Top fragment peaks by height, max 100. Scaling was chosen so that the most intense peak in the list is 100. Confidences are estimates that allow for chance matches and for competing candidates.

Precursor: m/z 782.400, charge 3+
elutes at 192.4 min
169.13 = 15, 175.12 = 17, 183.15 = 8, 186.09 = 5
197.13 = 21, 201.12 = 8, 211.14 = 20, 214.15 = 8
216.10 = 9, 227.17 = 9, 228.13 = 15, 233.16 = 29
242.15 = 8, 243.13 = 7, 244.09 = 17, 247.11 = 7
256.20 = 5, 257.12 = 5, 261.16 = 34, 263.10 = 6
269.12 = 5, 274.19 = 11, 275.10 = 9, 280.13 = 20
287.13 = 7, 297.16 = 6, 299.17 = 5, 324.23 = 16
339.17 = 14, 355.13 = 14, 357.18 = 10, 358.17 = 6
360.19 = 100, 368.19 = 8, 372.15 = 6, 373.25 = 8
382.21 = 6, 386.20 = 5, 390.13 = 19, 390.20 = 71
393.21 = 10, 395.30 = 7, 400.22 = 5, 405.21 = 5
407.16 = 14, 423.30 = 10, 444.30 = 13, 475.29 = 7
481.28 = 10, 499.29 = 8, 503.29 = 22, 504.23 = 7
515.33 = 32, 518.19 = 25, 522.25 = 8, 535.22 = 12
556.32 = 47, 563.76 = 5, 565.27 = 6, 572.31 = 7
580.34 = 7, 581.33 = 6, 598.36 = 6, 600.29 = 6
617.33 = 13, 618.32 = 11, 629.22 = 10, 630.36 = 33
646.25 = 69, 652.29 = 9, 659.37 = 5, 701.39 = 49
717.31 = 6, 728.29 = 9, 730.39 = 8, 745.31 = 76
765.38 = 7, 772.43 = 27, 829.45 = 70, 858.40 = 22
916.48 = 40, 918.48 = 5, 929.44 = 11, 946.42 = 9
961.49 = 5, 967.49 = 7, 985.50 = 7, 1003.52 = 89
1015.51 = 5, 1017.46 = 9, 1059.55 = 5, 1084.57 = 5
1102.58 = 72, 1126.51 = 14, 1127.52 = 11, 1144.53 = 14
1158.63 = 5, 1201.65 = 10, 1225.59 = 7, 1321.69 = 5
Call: (-17.03)-QYDQQVLANTVVSSGAADAAVVR
How sure: highly likely, 90%
Mods: cyclisation to pyroglutamate on the N-terminus; Elemental formula: C100H161N29O36; Monoisotopic mass: 2344.1659 Da; Explained intensity: 55%; Bond coverage: 20 of 22; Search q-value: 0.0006; Observed mass: 2344.178 Da
Ion assignments: 1003.52: y11, 745.31: b6, 1102.58: y12, 829.45: y9, 646.25: b5, 701.39: y7, 916.48: y10, 630.36: y6, 515.33: y5, 772.43: y8, 518.19: b4, 858.40: b7, 390.13: b3, 175.12: y1, 244.09: internal DQ, 228.13: internal QV, 407.16: internal YDQ, 1126.51: b10-H2O, 1144.53: b10, 444.30: y4, 535.22: internal YDQQ, 274.19: y2, 929.44: b8, 629.22: b5-NH3, 357.18: internal DAAV, 1201.65: y13, 216.10: internal NT, 728.29: b6-NH3, 275.10: b2, 242.15: internal AAV, 373.25: y3, 201.12: internal TV, 1225.59: b11-H2O, 287.13: internal ANT, 247.11: a2, 985.50: y11-H2O, 372.15: internal DQQ, 386.20: internal ANTV, 257.12: internal QQ, 400.22: internal LANT, 299.17: internal LAN, 1084.57: y12-H2O, 186.09: internal AN, 269.12: internal ANT-H2O

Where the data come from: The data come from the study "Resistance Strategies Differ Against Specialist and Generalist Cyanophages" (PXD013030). The sample: organism: Synechococcus; treatment: uninfected. Peptides were produced with trypsin as the protease. Tandem mass spectra were obtained on Q Exactive by means of HCD fragmentation.